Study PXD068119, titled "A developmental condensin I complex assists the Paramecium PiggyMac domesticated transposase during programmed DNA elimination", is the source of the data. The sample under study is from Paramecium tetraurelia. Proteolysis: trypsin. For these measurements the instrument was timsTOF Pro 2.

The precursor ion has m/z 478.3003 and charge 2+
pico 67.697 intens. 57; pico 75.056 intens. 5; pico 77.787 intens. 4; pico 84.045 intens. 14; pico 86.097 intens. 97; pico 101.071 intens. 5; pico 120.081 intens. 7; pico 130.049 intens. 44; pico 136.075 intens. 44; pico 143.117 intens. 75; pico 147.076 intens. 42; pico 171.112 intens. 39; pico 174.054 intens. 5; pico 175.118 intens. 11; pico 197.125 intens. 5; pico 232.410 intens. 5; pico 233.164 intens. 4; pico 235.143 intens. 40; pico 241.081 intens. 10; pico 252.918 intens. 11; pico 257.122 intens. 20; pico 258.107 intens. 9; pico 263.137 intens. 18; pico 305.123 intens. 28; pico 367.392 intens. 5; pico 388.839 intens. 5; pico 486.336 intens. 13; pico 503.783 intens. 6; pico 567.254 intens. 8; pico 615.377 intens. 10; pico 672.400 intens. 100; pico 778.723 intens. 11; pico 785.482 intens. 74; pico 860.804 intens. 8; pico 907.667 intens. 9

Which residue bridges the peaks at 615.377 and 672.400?
Peak-to-peak difference 57.023; matches glycine (G), residue mass 57.021.

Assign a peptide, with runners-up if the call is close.
GILGEVLVR (high)

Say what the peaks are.
- 175.118: y1+
- 486.336: y4+
- 615.377: y5+
- 672.400: y6+
- 785.482: y7+
- 171.112: b2+
- 143.117: a2+
- 84.045: imm E-H2O
- 86.097: imm L/I

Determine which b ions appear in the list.
b2.

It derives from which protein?
Sm protein F (GSPATT00012630001, A0D257), residues 59 to 67.